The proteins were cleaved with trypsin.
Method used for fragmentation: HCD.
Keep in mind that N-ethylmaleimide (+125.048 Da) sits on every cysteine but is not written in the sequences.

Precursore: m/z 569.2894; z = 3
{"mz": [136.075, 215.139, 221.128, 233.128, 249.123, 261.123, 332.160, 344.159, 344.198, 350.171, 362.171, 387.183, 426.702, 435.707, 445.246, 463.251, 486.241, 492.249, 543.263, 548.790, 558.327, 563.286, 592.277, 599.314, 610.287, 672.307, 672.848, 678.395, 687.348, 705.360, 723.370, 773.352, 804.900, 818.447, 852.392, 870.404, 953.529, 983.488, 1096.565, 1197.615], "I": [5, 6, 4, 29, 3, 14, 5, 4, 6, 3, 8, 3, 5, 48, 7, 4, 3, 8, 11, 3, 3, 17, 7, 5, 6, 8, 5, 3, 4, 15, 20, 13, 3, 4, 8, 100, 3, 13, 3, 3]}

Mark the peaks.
{"y4": 486.241, "y5 +G": 543.263, "y6 +E": 672.307, "y7 +T": 773.352, "y7++": 387.183, "y8 +P": 870.404, "y8++": 435.707, "y9 +L": 983.488, "y9++": 492.249, "y10 +L": 1096.565, "y10++": 548.790, "y11 +T": 1197.615, "y11++": 599.314, "y12++ +F": 672.848, "y14++ +YT": 804.900, "b2 +PY": 261.123, "b3 +T": 362.171, "b5 +FT": 610.287, "b6 +L": 723.370, "y8-H2O": 852.392, "y8-H2O++": 426.702, "b3-H2O": 344.159, "b5-H2O": 592.277, "b6-H2O": 705.360, "b7-H2O": 818.447, "a2": 233.128, "parent-H2O+++": 563.286, "TL internal": 215.139, "TF-CO internal": 221.128, "TF internal": 249.123, "TFT-H2O internal": 332.160, "TFT internal": 350.171, "TFTL internal": 463.251, "immonium Y": 136.075}

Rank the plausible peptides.
PYTFTLLPTEGHSSR, probability 99%